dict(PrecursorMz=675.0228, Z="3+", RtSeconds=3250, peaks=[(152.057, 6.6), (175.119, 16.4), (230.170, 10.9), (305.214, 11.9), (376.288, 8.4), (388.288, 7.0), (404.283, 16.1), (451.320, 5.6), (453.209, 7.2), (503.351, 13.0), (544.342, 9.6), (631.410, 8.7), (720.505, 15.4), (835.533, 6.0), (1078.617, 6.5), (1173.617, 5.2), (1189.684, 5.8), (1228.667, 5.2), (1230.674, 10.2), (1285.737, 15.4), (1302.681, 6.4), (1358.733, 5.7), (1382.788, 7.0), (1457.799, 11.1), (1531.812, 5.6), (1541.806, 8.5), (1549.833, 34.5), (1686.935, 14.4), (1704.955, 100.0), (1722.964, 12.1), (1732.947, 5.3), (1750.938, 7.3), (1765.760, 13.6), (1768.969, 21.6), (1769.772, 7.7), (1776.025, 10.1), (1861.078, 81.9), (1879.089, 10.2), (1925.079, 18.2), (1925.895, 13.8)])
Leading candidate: (tmtpro)-VVQM(ox)S(ph)NEDIK(tmtpro)R - 0.99
Modified residues: a TMTpro tag on the N-terminus, oxidation on M4, phosphorylation on S5 and a TMTpro tag on K10 | Formula: C70[13C]14H146N19[15N]4O29PS | Intensity explained: 17% | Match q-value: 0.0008 | Protein: Ephrin type-A receptor 2 (Epha2, Q03145) | Taxon: Mus musculus
Annotation:
175.119: y1
305.214: tag ion
376.288: a1
404.283: b1
503.351: b2
631.410: b3
720.505: y3
835.533: y4
1078.617: y6

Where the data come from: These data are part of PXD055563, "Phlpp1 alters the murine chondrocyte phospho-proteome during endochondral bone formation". The material is from Mus musculus. Recorded for this sample: material: chondrocytes; extract: phosphopeptide enriched (Fe-NTA); fraction: 09. Digested with trypsin. Tandem mass spectra were obtained on Orbitrap Fusion Lumos.